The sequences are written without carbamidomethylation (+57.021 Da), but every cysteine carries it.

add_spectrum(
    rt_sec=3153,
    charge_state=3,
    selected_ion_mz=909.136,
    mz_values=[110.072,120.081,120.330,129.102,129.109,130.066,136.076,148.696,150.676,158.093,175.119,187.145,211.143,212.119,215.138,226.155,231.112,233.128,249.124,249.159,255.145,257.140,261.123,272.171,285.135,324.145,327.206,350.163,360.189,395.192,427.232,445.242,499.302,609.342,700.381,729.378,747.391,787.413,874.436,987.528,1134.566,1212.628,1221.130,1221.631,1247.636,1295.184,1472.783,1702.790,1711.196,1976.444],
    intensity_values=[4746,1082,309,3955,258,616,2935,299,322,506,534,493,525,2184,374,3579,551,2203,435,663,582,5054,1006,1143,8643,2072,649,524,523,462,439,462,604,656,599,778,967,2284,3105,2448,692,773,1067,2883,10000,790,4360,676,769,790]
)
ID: HFTFTLYLETPKPYISSSNLNPR (confident)
Theoretical neutral mass: 2724.3912 Da
Share of listed intensity explained: 79%
Backbone bonds with an ion: 11 of 22
Protein: Pregnancy-specific beta-1-glycoprotein 9 (PSG9, Q00887)
Organism: Homo sapiens
Measured neutral mass: 2724.386 Da
Order not fixed by the main ion series: H1-F2, T3-L6, Y7-T10, P11-K12, P13-Y14, S18-N19, L20-N21
Assignments: 110.072 (H immonium) | 120.081 (F immonium) | 136.076 (Y immonium) | 158.093 (y1-NH3) | 175.119 (y1) | 187.145 (int TL-CO) | 215.138 (int TL) | 226.155 (int PK) | 231.112 (int FT-H2O) | 233.128 (int PY-CO) | 249.124 (int FT) | 255.145 (y2-NH3) | 257.140 (a2) | 261.123 (int PY) | 272.171 (y2) | 285.135 (b2) | 327.206 (int TPK) | 499.302 (y4) | 700.381 (y6) | 729.378 (b6-H2O) | 747.391 (b6) | 787.413 (y7) | 874.436 (y8) | 987.528 (y9) | 1134.566 (b9-H2O) | 1212.628 (y21-NH3++) | 1221.130 (y21++) | 1221.631 (y21++ isotope) | 1247.636 (y11) | 1472.783 (y13)

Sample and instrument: Species: Homo sapiens. The proteins had been digested by trypsin. Frag. method: HCD.